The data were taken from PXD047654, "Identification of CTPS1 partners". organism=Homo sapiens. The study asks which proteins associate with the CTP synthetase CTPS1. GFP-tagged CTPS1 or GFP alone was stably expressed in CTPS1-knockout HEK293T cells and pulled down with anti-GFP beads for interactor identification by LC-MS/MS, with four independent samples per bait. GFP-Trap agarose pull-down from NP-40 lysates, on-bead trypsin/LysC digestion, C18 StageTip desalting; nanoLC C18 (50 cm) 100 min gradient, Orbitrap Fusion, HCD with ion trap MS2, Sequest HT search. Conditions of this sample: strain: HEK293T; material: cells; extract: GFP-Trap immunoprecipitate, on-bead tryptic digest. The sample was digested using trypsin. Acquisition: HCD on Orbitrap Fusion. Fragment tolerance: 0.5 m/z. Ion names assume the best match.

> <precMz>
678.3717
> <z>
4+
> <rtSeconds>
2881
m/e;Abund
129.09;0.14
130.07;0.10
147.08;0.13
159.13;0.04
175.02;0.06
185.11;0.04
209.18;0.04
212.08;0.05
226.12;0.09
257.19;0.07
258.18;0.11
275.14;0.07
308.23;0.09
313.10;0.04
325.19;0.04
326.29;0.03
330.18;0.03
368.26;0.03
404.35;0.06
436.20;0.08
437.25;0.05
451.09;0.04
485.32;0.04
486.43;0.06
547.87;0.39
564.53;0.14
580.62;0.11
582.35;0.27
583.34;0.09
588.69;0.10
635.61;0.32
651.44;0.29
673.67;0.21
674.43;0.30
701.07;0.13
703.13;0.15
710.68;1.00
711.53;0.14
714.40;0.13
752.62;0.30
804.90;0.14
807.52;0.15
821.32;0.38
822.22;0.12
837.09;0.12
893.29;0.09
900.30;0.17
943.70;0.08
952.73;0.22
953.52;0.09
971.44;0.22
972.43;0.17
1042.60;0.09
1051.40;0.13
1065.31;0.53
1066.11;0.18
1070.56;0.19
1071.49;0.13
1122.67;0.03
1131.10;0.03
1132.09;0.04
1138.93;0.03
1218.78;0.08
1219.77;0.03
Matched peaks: 147.08: y1, 275.14: y2, 485.32: y4, 582.35: y5, 807.52: y7, 404.35: y7^2, 703.13: y12^2, 752.62: y13^2, 821.32: y14^2, 547.87: y14^3, 580.62: y15^3, 714.40: b6, 900.30: b8, 971.44: b9, 486.43: b9^2, 1070.56: b10, 952.73: b17^2, 635.61: b17^3, 1065.31: b19^2, 1218.78: b22^2, 129.09: y1-H2O, 257.19: y2-H2O, 258.18: y2-NH3, 368.26: b3-NH3, 710.68: b19^3 or b13^2, 583.34: y5 M+1, 972.43: b9 M+1, 1071.49: b10 M+1
Candidates: {"IDRLTDEGAVHVNDRIVPQPPLQK": "99%"}
Mods: none
Theoretical neutral mass: 2709.4562 Da
Precursor error: +0.5 ppm
Share of listed intensity explained: 63%
Bonds covered: 11 of 23
Neutral mass: 2709.458 Da